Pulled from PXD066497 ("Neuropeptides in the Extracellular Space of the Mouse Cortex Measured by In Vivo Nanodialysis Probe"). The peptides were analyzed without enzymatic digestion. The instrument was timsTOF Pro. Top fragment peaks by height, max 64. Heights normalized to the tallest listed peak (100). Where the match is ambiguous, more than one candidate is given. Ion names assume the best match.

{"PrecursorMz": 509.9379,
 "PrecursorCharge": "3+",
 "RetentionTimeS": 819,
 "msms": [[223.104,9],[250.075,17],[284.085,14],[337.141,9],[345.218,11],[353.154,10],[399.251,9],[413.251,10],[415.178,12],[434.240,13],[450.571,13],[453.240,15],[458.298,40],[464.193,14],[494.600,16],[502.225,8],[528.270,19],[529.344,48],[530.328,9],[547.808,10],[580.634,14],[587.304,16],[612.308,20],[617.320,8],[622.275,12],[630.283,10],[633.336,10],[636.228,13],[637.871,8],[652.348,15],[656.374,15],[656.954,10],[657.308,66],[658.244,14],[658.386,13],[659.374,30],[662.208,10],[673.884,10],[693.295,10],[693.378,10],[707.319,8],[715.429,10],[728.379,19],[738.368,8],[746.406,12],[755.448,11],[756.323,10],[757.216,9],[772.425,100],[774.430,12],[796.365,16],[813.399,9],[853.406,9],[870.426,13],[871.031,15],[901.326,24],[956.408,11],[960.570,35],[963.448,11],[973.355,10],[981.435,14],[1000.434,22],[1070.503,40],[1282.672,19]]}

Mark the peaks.
345.218: y3
413.251: b4
415.178: ADEV internal
458.298: y4
528.270: b5
529.344: y5
612.308: b13-NH3++
657.308: b6
658.386: y6
738.368: b7-H2O
772.425: y8
796.365: b8-NH3
813.399: b8
853.406: b9-NH3
870.426: b9
1070.503: b11

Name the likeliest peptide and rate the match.
#1 KVNADEVGGEALGRL (99%)

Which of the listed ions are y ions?
y3, y4, y5, y6 and y8.